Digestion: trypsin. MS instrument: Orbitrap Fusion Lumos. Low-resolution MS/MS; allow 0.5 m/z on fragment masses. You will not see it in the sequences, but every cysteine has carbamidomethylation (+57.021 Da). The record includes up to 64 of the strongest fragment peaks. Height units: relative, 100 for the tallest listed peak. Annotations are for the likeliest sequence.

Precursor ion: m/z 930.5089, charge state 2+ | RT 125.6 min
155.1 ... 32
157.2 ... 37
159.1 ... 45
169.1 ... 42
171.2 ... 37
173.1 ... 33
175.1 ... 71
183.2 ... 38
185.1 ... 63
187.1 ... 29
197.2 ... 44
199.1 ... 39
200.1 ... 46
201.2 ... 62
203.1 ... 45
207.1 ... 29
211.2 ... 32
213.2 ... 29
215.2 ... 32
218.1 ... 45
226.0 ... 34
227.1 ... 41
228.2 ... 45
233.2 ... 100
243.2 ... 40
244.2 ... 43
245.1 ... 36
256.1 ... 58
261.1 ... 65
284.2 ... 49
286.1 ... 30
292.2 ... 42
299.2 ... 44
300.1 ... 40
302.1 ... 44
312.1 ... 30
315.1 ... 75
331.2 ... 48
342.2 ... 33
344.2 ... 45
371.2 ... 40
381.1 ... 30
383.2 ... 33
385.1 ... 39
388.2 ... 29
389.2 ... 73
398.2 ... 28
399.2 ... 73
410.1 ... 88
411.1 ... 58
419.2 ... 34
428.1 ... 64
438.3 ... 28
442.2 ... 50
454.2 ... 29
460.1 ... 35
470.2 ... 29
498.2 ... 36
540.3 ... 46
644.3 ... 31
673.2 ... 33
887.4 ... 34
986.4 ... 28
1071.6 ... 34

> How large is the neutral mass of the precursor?
Neutral mass = 2 × (m/z − 1.00728) = 1859.003 Da.

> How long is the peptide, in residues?
17 residues in total.

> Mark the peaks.
y2+ +AK = 218.1, y3+ +L = 331.2, y4+ +E = 460.1, y6+ +AI = 644.3, y8+ +NE = 887.4, y10+ +AI = 1071.6, b2+ +SD = 203.1, b3+ +V = 302.1, b4+ +P = 399.2, y2-H2O+ = 200.1, b4-H2O+ = 381.1, a2+ = 175.1

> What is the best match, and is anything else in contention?
SDVPYKVAINEAIELAK (99%)

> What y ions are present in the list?
y2, y3, y4, y6, y8 and y10.